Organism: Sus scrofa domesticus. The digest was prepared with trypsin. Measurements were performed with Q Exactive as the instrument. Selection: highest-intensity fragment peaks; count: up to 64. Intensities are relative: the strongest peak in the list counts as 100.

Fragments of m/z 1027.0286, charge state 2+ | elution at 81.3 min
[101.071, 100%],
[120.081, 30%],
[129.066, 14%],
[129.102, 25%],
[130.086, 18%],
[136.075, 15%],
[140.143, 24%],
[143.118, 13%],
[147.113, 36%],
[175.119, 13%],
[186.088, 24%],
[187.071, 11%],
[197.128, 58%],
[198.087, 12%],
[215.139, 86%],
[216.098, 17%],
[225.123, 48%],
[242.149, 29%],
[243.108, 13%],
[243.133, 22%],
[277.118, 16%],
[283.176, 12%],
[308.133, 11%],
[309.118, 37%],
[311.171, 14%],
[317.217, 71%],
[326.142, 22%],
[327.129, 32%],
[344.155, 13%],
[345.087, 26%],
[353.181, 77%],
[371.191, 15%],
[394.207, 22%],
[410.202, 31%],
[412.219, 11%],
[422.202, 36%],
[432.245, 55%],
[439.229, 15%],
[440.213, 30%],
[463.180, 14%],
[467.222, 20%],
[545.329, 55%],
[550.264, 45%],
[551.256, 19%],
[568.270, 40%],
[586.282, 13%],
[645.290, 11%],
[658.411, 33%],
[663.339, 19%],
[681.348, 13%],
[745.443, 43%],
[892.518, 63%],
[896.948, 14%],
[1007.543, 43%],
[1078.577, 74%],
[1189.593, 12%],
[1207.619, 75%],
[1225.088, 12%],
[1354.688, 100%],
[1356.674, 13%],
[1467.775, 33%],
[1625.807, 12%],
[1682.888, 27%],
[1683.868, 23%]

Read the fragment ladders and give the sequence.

The 2+ precursor at m/z 1027.0286 corresponds to a neutral mass of 2052.043 Da.

y series | from C-terminus | start H2O + H+ (19.018):
y1 147.113: +128.095 = K
y3 317.217: +170.104 = a gap (could be A + V, or G + L/I, in either order)
y4 432.245: +115.028 = D
y5 545.329: +113.084 = L/I
y6 658.411: +113.082 = L/I
y7 745.443: +87.032 = S
y8 892.518: +147.075 = F
y9 1007.543: +115.025 = D
y10 1078.577: +71.034 = A
y11 1207.619: +129.042 = E
y12 1354.688: +147.069 = F
y13 1467.775: +113.087 = L/I
Intact peptide (MH+) less the final y ion: 585.27 = an unassigned stretch

b-ion series, N-terminus onward, starting at 1.007 (a proton):
b2 243.133: +242.126 = a gap (could be E + L/I, or K + N, in either order)
b3 371.191: +128.058 = Q
b ion 586.282: +215.091 = a gap (could be N + T, or Q + S, in either order)

These steps get as far as [gap 242.126]Q[gap 215.091]LFEADFSLLD[gap 170.104]K, leaving the gaps open. Any L could be I.

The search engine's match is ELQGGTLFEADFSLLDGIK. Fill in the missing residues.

Gap 242.126 -> EL (242.127)
Gap 215.091 -> GGT (215.091)
Gap 170.104 -> GI (170.106)
Peptide mass: 2052.042 Da (calculated).

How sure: 99%
Fragment annotation:
ion	m/z
y(1) +K	147.11
y(3) +GI	317.22
y(4) +D	432.25
y(5) +L	545.33
y(6) +L	658.41
y(7) +S	745.44
y(8) +F	892.52
y(9) +D	1007.54
y(10) +A	1078.58
y(11) +E	1207.62
y(12) +F	1354.69
y(13) +L	1467.78
b(2) +EL	243.13
b(3) +Q	371.19
b(6) +GGT	586.28
y(1)-18	129.10
y(1)-17	130.09
y(17)-18^2	896.95
b(2)-18	225.12
b(3)-18	353.18
b(4)-18	410.20
b(5)-18	467.22
b(6)-18	568.27
b(7)-18	681.35
a(2)	215.14
internal QG	186.09
internal AD	187.07
internal GGT-18	198.09
internal GGT	216.10
internal LQ	242.15
internal QGG	243.11
internal FE	277.12
internal QGGT	344.16
internal FEAD	463.18
imm(Q)	101.07
imm(F)	120.08